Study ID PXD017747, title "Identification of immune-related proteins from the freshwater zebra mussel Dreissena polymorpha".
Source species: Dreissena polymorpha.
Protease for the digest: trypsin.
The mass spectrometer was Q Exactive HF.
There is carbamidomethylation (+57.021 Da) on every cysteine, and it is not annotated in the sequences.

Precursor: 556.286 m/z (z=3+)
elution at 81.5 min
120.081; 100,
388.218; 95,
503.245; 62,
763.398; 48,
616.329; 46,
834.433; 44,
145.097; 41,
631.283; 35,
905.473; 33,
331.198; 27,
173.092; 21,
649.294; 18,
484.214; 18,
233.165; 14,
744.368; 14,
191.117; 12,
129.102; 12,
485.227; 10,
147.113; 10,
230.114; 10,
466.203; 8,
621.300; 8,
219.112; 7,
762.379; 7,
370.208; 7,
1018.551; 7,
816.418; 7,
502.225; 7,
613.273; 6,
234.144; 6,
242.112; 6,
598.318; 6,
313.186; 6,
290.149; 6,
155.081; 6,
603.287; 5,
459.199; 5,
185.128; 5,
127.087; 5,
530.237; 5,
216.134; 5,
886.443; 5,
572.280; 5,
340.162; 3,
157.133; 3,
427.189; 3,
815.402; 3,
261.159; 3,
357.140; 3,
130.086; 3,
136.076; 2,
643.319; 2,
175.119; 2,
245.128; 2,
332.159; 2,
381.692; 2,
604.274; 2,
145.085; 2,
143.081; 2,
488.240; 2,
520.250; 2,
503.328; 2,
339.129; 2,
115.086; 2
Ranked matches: {"TAGAGSGFLAAFIDGPSK": "confident"}
Explained intensity: 91% | Taxon: Dreissena polymorpha
Peak labels: internal-AA-28 (115.086), imm. F (120.081), y1-18 (129.102), y1-17 (130.086), internal-AA (143.081), a2 (145.097), y1 (147.113), b2-18 (155.081), internal-LA-28 (157.133), b2 (173.092), internal-LA (185.128), internal-AF-28 (191.117), y2-18 (216.134), internal-AF (219.112), b3 (230.114), internal-FL-28 (233.165), y2 (234.144), internal-GPS (242.112), internal-FL (261.159), internal-AAF (290.149), y3-18 (313.186), y3 (331.198), b5-18 (340.162), internal-DGPS (357.140), y4-18 (370.208), y4 (388.218), b6-18 (427.189), b7-18 (484.214), b7 (502.225), y5 (503.245), y6-18 (598.318), y6 (616.329), a8 (621.300), b8-18 (631.283), b8 (649.294), b9-18 (744.368), b9 (762.379), y7 (763.398), b10-18 (815.402), y8-18 (816.418), y8 (834.433), b11-18 (886.443), y9 (905.473), y10 (1018.551)